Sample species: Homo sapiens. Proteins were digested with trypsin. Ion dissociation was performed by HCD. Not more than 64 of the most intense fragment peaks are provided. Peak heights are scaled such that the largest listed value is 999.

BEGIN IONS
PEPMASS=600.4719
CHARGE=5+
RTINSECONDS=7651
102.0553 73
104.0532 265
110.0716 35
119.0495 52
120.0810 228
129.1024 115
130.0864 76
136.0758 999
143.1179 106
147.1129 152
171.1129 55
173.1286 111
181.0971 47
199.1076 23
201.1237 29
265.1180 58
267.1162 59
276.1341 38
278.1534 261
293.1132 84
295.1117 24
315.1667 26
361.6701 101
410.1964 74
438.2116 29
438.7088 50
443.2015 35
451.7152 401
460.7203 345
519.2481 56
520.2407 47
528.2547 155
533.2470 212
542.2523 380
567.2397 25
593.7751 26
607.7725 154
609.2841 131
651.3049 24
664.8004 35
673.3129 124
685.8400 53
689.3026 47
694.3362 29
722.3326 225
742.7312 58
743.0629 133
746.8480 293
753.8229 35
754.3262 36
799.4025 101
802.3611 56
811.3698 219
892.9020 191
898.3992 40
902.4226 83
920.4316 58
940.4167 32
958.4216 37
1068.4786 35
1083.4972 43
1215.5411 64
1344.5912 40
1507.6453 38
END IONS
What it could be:
* NHRDAGAPTYMYEFQYRPSFSSDMK (near certain, 99%)
PTMs: none; Chemical formula: C132H188N36O41S2; Monoisotopic mass: 2997.3174 Da; Precursor error: +1.9 ppm; Matched intensity: 82%; Backbone bonds with an ion: 14 of 24; Protein match: Liver carboxylesterase 1 (CES1, P23141); Protein positions: 436-460; Taxon: Homo sapiens; Precursor neutral mass: 2997.323 Da; Order not fixed by the main ion series: N1-A5, G6-A7, Y16-R17, P18-F20, S21-D23
Identified fragments: immonium Y = 136.08 | b9-H2O++ = 451.72 | b10++ = 542.25 | b9++ = 460.72 | y12++ = 746.85 | immonium M = 104.05 | y2 = 278.15 | immonium F = 120.08 | b7 = 722.33 | y13++ = 811.37 | b10-H2O++ = 533.25 | y14++ = 892.90 | b11++ = 607.77 | y1 = 147.11 | y10++ = 609.28 | y11++ = 673.31 | y1-H2O = 129.10 | b7++ = 361.67 | YE internal = 293.11 | b9-H2O = 902.42 | y1-NH3 = 130.09 | b8++ = 410.20 | immonium E = 102.06 | YM-CO internal = 267.12 | b9 = 920.43 | TY internal = 265.12 | y20+++ = 802.36 | PT-CO internal = 171.11 | b12++ = 689.30 | PT-H2O internal = 181.10 | b10 = 1083.50 | y8 = 898.40 | FQ internal = 276.13 | y15++ = 958.42 | b13++ iso1 = 754.33 | immonium H = 110.07 | y11-NH3++ = 664.80 | b13++ = 753.82 | a7 = 694.34 | y5 = 567.24 | YM internal = 295.11 | PT internal = 199.11